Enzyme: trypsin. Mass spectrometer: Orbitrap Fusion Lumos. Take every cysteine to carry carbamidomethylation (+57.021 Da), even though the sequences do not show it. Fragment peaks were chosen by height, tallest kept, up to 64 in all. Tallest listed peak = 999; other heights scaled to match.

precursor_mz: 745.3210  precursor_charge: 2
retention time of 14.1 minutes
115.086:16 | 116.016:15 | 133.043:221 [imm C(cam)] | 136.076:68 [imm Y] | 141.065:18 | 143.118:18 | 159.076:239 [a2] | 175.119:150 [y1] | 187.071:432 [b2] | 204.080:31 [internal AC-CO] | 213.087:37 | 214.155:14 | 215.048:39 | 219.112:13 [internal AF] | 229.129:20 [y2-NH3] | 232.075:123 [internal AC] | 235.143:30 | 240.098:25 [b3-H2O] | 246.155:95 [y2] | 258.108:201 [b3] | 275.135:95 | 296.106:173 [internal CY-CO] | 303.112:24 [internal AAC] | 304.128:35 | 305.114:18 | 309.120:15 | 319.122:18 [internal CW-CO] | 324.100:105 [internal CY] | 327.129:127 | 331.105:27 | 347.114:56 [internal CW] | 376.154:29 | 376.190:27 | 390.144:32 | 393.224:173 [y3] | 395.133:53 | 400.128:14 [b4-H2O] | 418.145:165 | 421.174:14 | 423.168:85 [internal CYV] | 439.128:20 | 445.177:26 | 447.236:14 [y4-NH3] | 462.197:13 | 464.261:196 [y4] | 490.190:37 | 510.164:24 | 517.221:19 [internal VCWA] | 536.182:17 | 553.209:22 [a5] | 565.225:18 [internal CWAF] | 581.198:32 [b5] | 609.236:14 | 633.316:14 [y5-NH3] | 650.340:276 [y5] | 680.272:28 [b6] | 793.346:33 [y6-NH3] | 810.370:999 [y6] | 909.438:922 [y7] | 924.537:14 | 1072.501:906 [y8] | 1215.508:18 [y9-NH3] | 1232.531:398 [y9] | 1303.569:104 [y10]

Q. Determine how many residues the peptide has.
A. Residues: 12.

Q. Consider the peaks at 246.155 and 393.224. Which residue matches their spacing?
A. The residue mass of phenylalanine (F) is 147.068, which matches the gap of 147.069.

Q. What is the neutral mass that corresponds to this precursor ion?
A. 1488.627 Da, where the mass equals 2 times (m/z − 1.00728).

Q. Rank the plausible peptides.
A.
1. DAACYVCWAFAR [99%]

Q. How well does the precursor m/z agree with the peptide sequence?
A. The calculated m/z is 745.3212, so the error is -0.3 ppm.

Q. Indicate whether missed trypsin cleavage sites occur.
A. Missed sites: 0.

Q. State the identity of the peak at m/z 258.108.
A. m/z 258.108 is labelled b3, which refers to the first 3 residues (DAA), charge 1+.

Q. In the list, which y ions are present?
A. y1, y2, y3, y4, y5, y6, y7, y8, y9 and y10.